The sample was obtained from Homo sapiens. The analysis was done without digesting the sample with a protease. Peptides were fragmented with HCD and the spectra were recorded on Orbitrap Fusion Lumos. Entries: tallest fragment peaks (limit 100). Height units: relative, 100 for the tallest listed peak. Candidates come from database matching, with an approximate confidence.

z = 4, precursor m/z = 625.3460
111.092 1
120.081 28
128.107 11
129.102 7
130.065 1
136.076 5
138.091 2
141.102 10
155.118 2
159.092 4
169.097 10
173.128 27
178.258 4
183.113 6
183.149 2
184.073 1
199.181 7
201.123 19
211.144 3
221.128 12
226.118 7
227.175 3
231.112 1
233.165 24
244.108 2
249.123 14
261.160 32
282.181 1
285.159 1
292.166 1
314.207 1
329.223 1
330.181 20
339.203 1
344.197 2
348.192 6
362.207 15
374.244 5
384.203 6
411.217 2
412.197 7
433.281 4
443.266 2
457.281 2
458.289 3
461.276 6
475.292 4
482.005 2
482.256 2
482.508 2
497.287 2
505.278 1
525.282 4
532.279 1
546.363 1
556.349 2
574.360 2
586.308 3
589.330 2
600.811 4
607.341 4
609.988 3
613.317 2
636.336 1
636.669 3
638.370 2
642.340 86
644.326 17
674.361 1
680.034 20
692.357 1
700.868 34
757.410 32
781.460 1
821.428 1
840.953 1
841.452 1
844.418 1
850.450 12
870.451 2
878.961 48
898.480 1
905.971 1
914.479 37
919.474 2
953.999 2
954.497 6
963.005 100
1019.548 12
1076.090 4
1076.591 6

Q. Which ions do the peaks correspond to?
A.
821.43: y6+
411.22: y6++
532.28: y8++
600.81: y9++
644.33: y10++
700.87: y11++
757.41: y12++
505.28: y12+++
850.45: y13++
878.96: y14++
586.31: y14+++
914.48: y15++
609.99: y15+++
963.01: y16++
642.34: y16+++
1019.55: y17++
680.03: y17+++
1076.09: y18++
201.12: b2+
348.19: b3+
461.28: b4+
574.36: b5+
692.36: y11-NH3++
841.45: y13-H2O++
870.45: y14-NH3++
905.97: y15-NH3++
954.00: y16-H2O++
954.50: y16-NH3++
183.11: b2-H2O+
330.18: b3-H2O+
443.27: b4-H2O+
556.35: b5-H2O+
781.46: b8-H2O+
173.13: a2+
433.28: a4+
546.36: a5+
141.10: int PA-CO
169.10: int PA
183.15: int LP-CO
199.18: int LL-CO
211.14: int LP
221.13: int TF-CO
226.12: int PAG
227.18: int LL
231.11: int TF-H2O
233.17: int FL-CO
244.11: int GW
249.12: int TF
261.16: int FL
282.18: int LPA
314.21: int ILS
339.20: int LPAG
344.20: int TFL-H2O
362.21: int TFL
374.24: int FLL
412.20: int PAGW
475.29: int TFLL
525.28: int PAGWI
638.37: int PAGWIL
120.08: F immonium
136.08: Y immonium
159.09: W immonium
1076.59: y18++ 13C

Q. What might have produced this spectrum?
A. VTFLLPAGWILSHLETYRRPE [99%]

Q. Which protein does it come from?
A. Cytochrome c oxidase subunit 8A, mitochondrial (COX8A, P10176), residues 49 to 69.

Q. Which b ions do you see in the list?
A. b2, b3, b4 and b5.